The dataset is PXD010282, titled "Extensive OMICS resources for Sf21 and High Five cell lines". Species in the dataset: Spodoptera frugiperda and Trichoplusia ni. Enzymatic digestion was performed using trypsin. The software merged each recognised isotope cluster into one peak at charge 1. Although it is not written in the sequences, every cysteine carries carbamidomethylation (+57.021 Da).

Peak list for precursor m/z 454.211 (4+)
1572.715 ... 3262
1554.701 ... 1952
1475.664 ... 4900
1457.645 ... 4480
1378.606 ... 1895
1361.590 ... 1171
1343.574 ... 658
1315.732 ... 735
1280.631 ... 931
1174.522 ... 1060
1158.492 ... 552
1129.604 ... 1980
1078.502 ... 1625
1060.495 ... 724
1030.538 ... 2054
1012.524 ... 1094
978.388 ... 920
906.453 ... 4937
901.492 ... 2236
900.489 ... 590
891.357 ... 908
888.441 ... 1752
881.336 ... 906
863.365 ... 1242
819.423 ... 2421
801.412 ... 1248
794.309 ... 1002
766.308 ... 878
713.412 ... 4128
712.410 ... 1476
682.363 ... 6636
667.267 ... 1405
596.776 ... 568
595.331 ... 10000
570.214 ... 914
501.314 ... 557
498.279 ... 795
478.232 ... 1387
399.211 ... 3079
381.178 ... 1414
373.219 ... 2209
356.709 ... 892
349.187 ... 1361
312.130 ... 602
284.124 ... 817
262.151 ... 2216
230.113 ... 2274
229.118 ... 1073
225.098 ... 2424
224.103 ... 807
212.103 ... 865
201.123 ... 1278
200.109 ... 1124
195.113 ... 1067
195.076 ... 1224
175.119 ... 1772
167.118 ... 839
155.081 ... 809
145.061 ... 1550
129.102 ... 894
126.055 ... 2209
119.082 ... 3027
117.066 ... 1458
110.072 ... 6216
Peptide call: GSPPPGENGDSHSPVHSR
Confidence: very high
Modified residues: none; Elemental formula: C74H112N26O28; Share of listed intensity explained: 66%; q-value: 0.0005
Peaks accounted for: 175.119 y1+, 262.151 y2+, 399.211 y3+, 200.109 y3++, 498.279 y4+, 595.331 y5+, 682.363 y6+, 819.423 y7+, 906.453 y8+, 1078.502 y10+, 596.776 y11++, 1378.606 y13+, 1475.664 y14+, 1572.715 y15+, 145.061 b2+, 801.412 y7-H2O+, 888.441 y8-H2O+, 1060.495 y10-H2O+, 1361.590 y13-NH3+, 1457.645 y14-H2O+, 1554.701 y15-H2O+, 224.103 b3-H2O+, 978.388 b11-NH3+, 117.066 a2+, 155.081 int PG, 167.118 int PP-CO, 195.113 int PP, 225.098 int SH, 284.124 int PGE, 312.130 int SHS, 349.187 int PPPG, 381.178 int PPGE, 478.232 int PPPGE, 570.214 int PGENGD, 110.072 imm. H